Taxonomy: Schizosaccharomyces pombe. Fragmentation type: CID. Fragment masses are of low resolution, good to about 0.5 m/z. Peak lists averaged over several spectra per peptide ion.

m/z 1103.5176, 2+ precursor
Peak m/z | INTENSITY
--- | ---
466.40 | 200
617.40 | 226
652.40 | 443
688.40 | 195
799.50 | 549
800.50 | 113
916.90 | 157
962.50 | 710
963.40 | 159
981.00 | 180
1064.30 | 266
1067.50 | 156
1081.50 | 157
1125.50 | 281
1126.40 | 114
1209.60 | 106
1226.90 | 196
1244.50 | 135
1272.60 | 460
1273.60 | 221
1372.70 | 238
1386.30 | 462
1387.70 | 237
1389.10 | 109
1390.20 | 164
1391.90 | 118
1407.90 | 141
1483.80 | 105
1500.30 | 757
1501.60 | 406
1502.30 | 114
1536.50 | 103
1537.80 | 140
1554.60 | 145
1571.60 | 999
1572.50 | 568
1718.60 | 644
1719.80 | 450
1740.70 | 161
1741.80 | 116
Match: SEGTLFANNFYYFWYGVK - firm
Formula: C109H140N22O28
Calculated monoisotopic mass: 2205.0207 Da
Intensity explained: 74%
Organism: Schizosaccharomyces pombe
Order not shown by the fragments: S1-T4, Y15-K18
Matched peaks: y4 at 466.40, y5 at 652.40, y6 at 799.50, y7 at 962.50, y8 at 1125.50, y9 at 1272.60, y10 at 1386.30, y11 at 1500.30, y12 at 1571.60, y13 at 1718.60, y14++ at 916.90, b10 at 1081.50, b11 at 1244.50, b13 at 1554.60, b14 at 1740.70, b6-H2O at 617.40, b7-H2O at 688.40, b10-NH3 at 1064.30, b13-H2O at 1536.50, y6 iso1 at 800.50, y7 iso1 at 963.40, y8 iso1 at 1126.40, y9 iso1 at 1273.60, y12 iso1 at 1572.50, b14 iso1 at 1741.80